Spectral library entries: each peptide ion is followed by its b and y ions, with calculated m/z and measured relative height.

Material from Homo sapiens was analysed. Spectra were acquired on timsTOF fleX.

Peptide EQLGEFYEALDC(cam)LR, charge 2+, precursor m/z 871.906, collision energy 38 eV
* 258.108 -> 0.83 b2
* 371.193 -> 0.23 b3
* 428.214 -> 0.37 b4
* 448.234 -> 0.32 y3
* 557.257 -> 0.55 b5
* 563.261 -> 1.00 y4
* 676.345 -> 0.34 y5
* 704.325 -> 0.71 b6
* 747.382 -> 0.54 y6
* 867.388 -> 0.30 b7
* 876.424 -> 0.46 y7
* 996.431 -> 0.17 b8
* 1039.488 -> 0.67 y8
* 1067.468 -> 0.15 b9
* 1180.552 -> 0.41 b10
* 1186.556 -> 0.33 y9
* 1295.579 -> 0.22 b11
* 1315.599 -> 0.17 y10
* 1372.620 -> 0.25 y11
* 1485.704 -> 0.31 y12

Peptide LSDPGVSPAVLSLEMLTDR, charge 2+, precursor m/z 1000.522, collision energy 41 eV
* 391.194 -> 1.00 y3
* 504.278 -> 0.23 y4
* 569.293 -> 0.08 b6
* 656.325 -> 0.62 b7
* 764.361 -> 0.89 y6
* 824.415 -> 0.22 b9
* 877.445 -> 0.46 y7
* 923.483 -> 0.42 b10
* 1036.567 -> 0.45 b11
* 1077.561 -> 0.16 y9
* 1344.719 -> 0.37 y12
* 1431.751 -> 0.40 y13

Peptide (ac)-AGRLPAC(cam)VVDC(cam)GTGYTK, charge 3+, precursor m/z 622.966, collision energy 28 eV
* 327.178 -> 0.63 b3
* 434.229 -> 1.00 b8++
* 440.262 -> 0.10 b4
* 451.190 -> 0.63 y8++
* 483.763 -> 0.23 b9++
* 569.293 -> 0.72 y5
* 608.352 -> 0.49 b6
* 626.314 -> 0.30 y6
* 768.382 -> 0.35 b7
* 786.345 -> 0.70 y7
* 867.451 -> 0.65 b8
* 901.372 -> 0.74 y8
* 966.519 -> 0.56 b9
* 1000.440 -> 0.55 y9
* 1099.509 -> 0.57 y10
* 1259.539 -> 0.27 y11